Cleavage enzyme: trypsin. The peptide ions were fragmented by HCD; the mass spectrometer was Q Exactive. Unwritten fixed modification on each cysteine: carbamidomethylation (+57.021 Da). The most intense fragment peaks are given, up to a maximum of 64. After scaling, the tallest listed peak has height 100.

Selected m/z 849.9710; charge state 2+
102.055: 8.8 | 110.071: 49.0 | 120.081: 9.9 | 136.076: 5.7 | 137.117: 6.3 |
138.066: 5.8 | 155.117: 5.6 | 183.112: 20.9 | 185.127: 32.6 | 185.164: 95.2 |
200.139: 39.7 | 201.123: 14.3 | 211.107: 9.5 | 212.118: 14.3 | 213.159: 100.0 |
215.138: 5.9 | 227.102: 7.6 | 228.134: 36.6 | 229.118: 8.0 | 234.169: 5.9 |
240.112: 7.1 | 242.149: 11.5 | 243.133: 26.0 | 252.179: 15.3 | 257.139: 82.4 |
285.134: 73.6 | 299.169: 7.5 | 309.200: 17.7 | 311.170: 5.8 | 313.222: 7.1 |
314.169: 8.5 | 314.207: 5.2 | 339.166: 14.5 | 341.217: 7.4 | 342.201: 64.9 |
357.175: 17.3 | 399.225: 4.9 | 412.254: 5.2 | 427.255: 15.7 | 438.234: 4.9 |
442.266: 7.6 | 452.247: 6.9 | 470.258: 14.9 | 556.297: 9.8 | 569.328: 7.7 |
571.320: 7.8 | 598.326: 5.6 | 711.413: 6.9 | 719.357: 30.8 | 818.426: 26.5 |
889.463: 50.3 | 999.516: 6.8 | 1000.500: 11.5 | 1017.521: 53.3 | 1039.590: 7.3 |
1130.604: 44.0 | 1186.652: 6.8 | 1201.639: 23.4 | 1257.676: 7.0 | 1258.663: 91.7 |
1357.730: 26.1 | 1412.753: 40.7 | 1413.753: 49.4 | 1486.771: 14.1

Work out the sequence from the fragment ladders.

Precursor at m/z 849.9710 and 2+, hence neutral mass 1697.927 Da.

y ladder as read from the C-terminus, with water plus a proton (19.018) as the base:
y1 185.127: +166.109 = R(+10.01)
y2 314.169: +129.042 = E
y3 427.255: +113.086 = L/I
y4 556.297: +129.042 = E
y5 719.357: +163.060 = Y
y6 818.426: +99.069 = V
y7 889.463: +71.037 = A
y8 1017.521: +128.058 = Q
y9 1130.604: +113.083 = L/I
y10 1201.639: +71.035 = A
y11 1258.663: +57.024 = G
y12 1357.730: +99.067 = V
y13 1486.771: +129.041 = E
MH+ minus the last y ion: 212.16 = a gap (could be L/I + V, in either order)

Series: b; read from: N-terminus; start: a proton (1.007):
b2 213.159: +212.152 = a gap (could be L/I + V, in either order)
b3 342.201: +129.042 = E
b? 569.328: +227.127 = a gap (could be A + R, or L/I + N, or Q + V, in either order)

Partial sequence: [gap 212.152]EVGALQAVYELER[Label:13C(6)15N(4)]. Any L could be I.

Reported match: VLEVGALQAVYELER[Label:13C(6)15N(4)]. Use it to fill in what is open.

212.152 Da is VL, whose residues add up to 212.152.
The whole peptide comes to 1697.923 Da, against 1697.927 measured.

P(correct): 99%
Peak assignments:
- b2, 213.16
- a2, 185.16
- y11, 1258.66
- b3, 342.20
- y8, 1017.52
- y7, 889.46
- y9, 1130.60
- int(VGA), 228.13
- y1, 185.13
- y5, 719.36
- y6, 818.43
- y12, 1357.73
- int(LE), 243.13
- y10, 1201.64
- int(EVGA), 357.18
- y3, 427.26
- int(EV-CO), 201.12
- y13, 1486.77
- int(LQ), 242.15
- y8-NH3, 1000.50
- y4, 556.30
- int(EV-H2O), 211.11
- E immonium, 102.06
- y2, 314.17
- int(EV), 229.12
- b6, 569.33
- int(QAV), 299.17
- int(VGAL), 341.22
- y8-H2O, 999.52
- int(LE-CO), 215.14
- Y immonium, 136.08
- int(LQAV), 412.25
- a3, 314.21
- int(LEVG), 399.23